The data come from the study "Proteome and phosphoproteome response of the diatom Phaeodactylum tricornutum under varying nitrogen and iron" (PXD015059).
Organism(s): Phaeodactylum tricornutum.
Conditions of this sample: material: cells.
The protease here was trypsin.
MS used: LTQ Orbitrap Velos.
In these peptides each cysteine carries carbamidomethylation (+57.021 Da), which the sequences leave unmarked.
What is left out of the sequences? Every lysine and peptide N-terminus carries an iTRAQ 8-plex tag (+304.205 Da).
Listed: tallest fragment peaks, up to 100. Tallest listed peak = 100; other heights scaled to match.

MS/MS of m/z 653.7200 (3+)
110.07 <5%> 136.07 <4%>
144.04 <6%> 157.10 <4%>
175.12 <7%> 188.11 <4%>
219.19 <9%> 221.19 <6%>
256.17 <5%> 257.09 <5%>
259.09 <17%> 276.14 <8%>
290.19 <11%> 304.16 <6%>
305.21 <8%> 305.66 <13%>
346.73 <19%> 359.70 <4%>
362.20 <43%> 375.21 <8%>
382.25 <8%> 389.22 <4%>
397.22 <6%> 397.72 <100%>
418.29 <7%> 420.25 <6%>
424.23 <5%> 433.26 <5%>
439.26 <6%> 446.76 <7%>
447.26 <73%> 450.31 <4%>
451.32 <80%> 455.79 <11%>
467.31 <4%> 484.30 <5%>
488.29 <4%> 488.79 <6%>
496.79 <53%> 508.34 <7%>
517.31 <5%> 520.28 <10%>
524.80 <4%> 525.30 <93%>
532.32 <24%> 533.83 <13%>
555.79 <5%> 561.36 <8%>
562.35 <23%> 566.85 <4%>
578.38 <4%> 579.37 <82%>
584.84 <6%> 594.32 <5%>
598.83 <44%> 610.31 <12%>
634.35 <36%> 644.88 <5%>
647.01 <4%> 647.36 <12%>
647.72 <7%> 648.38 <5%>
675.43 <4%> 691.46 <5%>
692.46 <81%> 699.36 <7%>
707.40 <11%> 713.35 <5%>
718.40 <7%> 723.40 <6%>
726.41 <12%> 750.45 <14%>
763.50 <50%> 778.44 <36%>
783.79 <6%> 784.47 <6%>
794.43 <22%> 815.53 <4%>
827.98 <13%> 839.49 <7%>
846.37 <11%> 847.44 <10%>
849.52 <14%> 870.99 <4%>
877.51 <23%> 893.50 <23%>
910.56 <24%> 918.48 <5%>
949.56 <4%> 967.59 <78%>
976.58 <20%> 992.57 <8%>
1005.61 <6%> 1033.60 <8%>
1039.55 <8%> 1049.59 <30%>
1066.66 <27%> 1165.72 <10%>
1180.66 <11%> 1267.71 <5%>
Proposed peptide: AAM[Dioxidation]LAVVGFALQK
Reliability: good, 90%
Modified residues: dioxidation on M3
Calculated monoisotopic mass: 1958.1484 Da
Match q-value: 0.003
From protein: Uncharacterized protein (PTTT1_LOCUS32895, A0A8J9X8U2)
Position in protein: 97-109
Organism: Phaeodactylum tricornutum
Measured neutral mass: 1958.138 Da
Fragment matches: 451.32 (y1) | 579.37 (y2) | 290.19 (y2++) | 692.46 (y3) | 346.73 (y3++) | 763.50 (y4) | 382.25 (y4++) | 910.56 (y5) | 455.79 (y5++) | 967.59 (y6) | 484.30 (y6++) | 1066.66 (y7) | 533.83 (y7++) | 1165.72 (y8) | 675.43 (y10++) | 610.31 (b3) | 723.40 (b4) | 794.43 (b5) | 893.50 (b6) | 992.57 (b7) | 1049.59 (b8) | 1267.71 (b10) | 561.36 (y2-H2O) | 562.35 (y2-NH3) | 647.72 (precursor-H2O+++) | 256.17 (int(VVG)) | 276.14 (int(GFA)) | 304.16 (int(VGF)) | 389.22 (int(GFAL)) | 305.21 (intact tag)